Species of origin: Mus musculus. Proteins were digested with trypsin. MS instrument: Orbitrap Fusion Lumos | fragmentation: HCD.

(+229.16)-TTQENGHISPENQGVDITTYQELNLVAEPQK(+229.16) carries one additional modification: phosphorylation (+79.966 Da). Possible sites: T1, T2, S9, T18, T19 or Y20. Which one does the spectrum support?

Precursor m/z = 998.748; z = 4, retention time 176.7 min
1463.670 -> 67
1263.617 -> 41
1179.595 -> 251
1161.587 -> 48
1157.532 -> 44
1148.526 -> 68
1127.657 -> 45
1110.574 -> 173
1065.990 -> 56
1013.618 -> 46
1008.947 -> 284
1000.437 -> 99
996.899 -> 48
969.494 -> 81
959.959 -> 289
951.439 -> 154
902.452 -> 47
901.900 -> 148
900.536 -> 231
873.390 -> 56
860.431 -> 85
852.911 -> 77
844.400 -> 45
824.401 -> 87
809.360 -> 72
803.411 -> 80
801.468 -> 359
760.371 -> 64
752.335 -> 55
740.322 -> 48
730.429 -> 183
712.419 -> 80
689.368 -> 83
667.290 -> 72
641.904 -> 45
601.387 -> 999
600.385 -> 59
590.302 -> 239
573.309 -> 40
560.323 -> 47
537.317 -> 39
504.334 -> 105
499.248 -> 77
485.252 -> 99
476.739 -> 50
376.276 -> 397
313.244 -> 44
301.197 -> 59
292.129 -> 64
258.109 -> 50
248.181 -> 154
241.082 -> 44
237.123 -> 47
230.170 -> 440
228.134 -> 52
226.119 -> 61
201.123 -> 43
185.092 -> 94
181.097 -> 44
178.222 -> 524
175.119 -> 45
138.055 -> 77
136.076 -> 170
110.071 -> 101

(+229.16)-TTQENGHIS(+79.97)PENQGVDITTYQELNLVAEPQK(+229.16), modified at S9. Take b4 at 689.368, b6 at 860.431 and b8 at 1110.574: this evidence fits S9 and not T2. Placement on S9 fits b4 at 689.368, b6 at 860.431 and b8 at 1110.574; placement on T1 does not. Putting the modification on S9 matches b14^2 at 901.900, b15^2 at 951.439 and b16^2 at 1008.947; putting it on T18 does not.

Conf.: 0.99
Ion assignments: {"y1": 376.276, "y2": 504.334, "y3": 601.387, "y3^2": 301.197, "y4": 730.429, "y5": 801.468, "y6": 900.536, "y7": 1013.618, "y8": 1127.657, "b3": 560.323, "b4": 689.368, "b5": 803.411, "b6": 860.431, "b7^2": 499.248, "b8": 1110.574, "b11^2": 752.335, "b12^2": 809.360, "b13^2": 873.390, "b14^2": 901.900, "b15^2": 951.439, "b16^2": 1008.947, "y4-H2O": 712.419, "b9-H3PO4": 1179.595, "b9-H3PO4^2": 590.302, "b12-H3PO4^2": 760.371, "b13-H3PO4^2": 824.401, "b14-H3PO4^2": 852.911, "b15-H3PO4^2": 902.452, "b16-H3PO4^2": 959.959, "b16-NH3^2": 1000.437, "b19-H2O^2": 1157.532, "PQ internal": 226.119, "LN internal": 228.134, "QE internal": 258.109, "YQ internal": 292.129, "H immonium": 110.071, "Y immonium": 136.076, "intact tag": 230.170}